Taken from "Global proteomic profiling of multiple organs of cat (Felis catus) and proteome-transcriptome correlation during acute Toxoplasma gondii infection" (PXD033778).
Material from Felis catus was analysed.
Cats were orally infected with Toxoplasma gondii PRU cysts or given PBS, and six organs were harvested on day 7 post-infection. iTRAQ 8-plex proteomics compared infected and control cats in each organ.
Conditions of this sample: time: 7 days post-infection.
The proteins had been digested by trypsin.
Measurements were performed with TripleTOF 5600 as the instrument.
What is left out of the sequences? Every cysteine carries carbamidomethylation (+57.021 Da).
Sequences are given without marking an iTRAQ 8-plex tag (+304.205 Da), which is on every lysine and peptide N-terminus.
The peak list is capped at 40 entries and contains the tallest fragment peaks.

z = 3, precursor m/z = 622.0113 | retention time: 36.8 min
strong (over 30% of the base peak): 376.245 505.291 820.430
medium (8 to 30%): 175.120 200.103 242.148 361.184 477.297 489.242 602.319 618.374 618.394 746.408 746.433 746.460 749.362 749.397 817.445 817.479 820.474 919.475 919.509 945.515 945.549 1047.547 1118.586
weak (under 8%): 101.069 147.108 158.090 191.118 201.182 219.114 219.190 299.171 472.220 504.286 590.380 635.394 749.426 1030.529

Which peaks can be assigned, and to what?
y1 +R at 175.12; y3 +GE at 361.18; y4 +Q at 489.24; y5 +L at 602.32; y6 +F at 749.40; y7 +A at 820.43; y8 +V at 919.51; y9 +Q at 1047.55; y10 +A at 1118.59; b1 +A at 376.25; b2 +E at 505.29; b3 +L at 618.37; b4 +Q at 746.43; b5 +A at 817.48; b6 +Q at 945.52; y1-NH3 at 158.09; y4-NH3 at 472.22; y9-NH3 at 1030.53; a2 at 477.30; a3 at 590.38; internal AF-CO at 191.12; internal QA at 200.10; internal AF at 219.11; internal LQ at 242.15; internal AQV at 299.17; immonium Q at 101.07

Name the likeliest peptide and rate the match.
AELQAQVAFLQGER, probability 0.99

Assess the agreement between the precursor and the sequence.
Error in ppm: -2.0 (calculated m/z 622.0125).

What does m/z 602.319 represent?
m/z 602.319 corresponds to y5, i.e. the last 5 residues (LQGER), charge 1+.